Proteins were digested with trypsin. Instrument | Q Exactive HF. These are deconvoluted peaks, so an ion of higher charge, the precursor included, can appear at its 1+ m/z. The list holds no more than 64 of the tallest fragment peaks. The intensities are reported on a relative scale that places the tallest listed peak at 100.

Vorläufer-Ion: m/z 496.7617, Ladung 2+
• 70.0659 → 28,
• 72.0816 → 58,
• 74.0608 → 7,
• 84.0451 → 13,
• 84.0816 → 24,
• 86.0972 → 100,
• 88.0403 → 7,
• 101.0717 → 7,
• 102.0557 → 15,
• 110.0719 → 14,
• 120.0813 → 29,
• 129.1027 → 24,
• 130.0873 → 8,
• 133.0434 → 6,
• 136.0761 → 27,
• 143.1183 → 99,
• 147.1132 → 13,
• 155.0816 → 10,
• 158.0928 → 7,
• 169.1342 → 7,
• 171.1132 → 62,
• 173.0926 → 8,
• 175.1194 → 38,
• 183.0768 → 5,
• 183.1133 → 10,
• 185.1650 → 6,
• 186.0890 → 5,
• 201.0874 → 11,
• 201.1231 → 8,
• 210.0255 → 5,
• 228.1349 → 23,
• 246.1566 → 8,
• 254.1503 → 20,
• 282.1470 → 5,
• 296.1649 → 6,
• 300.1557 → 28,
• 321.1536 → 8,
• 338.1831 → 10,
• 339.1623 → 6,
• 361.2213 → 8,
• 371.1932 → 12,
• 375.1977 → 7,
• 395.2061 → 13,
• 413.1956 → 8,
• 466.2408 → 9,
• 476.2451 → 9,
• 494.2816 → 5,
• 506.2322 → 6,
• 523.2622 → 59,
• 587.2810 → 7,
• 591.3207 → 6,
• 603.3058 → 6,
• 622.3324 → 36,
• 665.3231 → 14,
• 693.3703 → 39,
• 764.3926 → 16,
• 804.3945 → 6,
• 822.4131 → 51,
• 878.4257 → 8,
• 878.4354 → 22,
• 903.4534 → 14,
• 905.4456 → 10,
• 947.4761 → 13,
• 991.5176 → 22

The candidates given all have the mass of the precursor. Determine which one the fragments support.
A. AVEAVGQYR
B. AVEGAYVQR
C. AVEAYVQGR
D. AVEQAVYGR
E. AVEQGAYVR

Answer: A (AVEAVGQYR). How many b and y ions match? 10 for A, 5 for B, 7 for C, 7 for D and 5 for E.

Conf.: 0.99
Peak labels: 72.0816 V immonium, 84.0451 E-H2O immonium, 101.0717 Q immonium, 102.0557 E immonium, 136.0761 Y immonium, 143.1183 a2, 158.0928 y1-NH3, 171.1132 b2, 173.0926 int. EA-CO, 175.1194 y1, 183.0768 int. EA-H2O, 186.0890 int. GQ, 201.0874 int. EA, 228.1349 int. AVG, 282.1470 b3-H2O, 300.1557 b3, 321.1536 y2-NH3, 338.1831 y2, 371.1932 b4, 466.2408 y3, 506.2322 y4-NH3, 523.2622 y4, 622.3324 y5, 693.3703 y6, 804.3945 y7-H2O, 822.4131 y7